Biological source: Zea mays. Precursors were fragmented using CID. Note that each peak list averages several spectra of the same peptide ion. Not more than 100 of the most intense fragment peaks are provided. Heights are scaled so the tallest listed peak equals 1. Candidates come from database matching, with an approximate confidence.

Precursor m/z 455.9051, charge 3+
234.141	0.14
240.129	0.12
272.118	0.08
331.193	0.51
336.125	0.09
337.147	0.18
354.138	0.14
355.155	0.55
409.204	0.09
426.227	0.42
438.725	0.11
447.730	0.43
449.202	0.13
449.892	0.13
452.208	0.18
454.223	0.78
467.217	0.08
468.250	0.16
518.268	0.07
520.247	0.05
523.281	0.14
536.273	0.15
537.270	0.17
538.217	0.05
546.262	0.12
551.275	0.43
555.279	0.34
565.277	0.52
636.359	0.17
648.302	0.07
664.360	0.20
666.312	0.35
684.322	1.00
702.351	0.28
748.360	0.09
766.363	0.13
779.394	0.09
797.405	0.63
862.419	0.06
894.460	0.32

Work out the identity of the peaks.
234.141 -> y2 +SK | 331.193 -> y3 +P | 468.250 -> y4 +H | 555.279 -> y5 +S | 684.322 -> y6 +E | 797.405 -> y7 +L | 894.460 -> y8 +P | 447.730 -> y8²⁺ | 537.270 -> y5-H2O | 666.312 -> y6-H2O | 779.394 -> y7-H2O | 438.725 -> y8-H2O²⁺ | 546.262 -> y10-NH3²⁺ | 240.129 -> b2-H2O | 355.155 -> b3-H2O | 454.223 -> b4-H2O | 551.275 -> b5-H2O | 664.360 -> b6-H2O | 449.892 -> p-H2O³⁺ | 336.125 -> int(ESH-H2O) | 354.138 -> int(ESH) | 467.217 -> int(LESH)

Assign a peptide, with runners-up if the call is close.
EKDVPLESHPSK (confident, 99%)